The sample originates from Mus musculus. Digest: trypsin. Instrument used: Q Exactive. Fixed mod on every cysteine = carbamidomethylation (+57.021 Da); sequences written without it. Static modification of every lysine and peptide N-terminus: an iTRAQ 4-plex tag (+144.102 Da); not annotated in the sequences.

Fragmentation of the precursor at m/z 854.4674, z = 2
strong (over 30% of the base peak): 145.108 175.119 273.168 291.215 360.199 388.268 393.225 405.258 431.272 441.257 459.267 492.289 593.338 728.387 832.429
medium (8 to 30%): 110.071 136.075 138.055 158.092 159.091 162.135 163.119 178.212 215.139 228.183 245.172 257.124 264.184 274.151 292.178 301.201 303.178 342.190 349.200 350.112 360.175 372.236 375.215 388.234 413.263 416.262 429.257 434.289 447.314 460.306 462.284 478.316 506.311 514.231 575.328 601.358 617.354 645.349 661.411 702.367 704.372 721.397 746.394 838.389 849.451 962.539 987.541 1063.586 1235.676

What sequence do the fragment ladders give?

For precursor m/z 854.4674 and charge 2+: neutral mass 1706.920 Da.

Take water plus a proton (19.018) as the start and read the y series from the C-terminus:
y1 291.215: +272.197 = K(+144.10)
y2 405.258: +114.043 = N
y3 492.289: +87.031 = S
y4 593.338: +101.049 = T
y5 721.397: +128.059 = Q
y6 849.451: +128.054 = Q
y7 962.539: +113.088 = L/I
y8 1063.586: +101.047 = T
From the final y ion to the whole peptide (MH+): 644.34 = a gap, not read here

Start at 1.007 (a proton) and follow the b series from the N-terminus:
b1 273.168: +272.161 = Q with the terminal +144.10
b2 360.199: +87.031 = S
b3 459.267: +99.068 = V
b4 645.349: +186.082 = W
b5 746.394: +101.045 = T
b7 987.541: +241.147 = possibly L/I + Q

Answer: the peptide is QSVWTLQQTSNK, with calculated mass 1706.920 Da. The masses do not tell L from I, so that choice is not read from the ladders.

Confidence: 0.99
Interpreted peaks: 145.11 = whole tag, 159.09 = Imm-W, 215.14 = int. TL, 245.17 = a1, 257.12 = int. QQ, 273.17 = b1, 291.22 = y1, 342.19 = b2-H2O, 360.20 = b2, 388.23 = y2-NH3, 405.26 = y2, 431.27 = a3, 441.26 = b3-H2O, 459.27 = b3, 492.29 = y3, 575.33 = y4-H2O, 593.34 = y4, 617.35 = a4, 645.35 = b4, 704.37 = y5-NH3, 721.40 = y5, 728.39 = b5-H2O, 746.39 = b5, 832.43 = y6-NH3, 849.45 = y6, 962.54 = y7, 987.54 = b7, 1063.59 = y8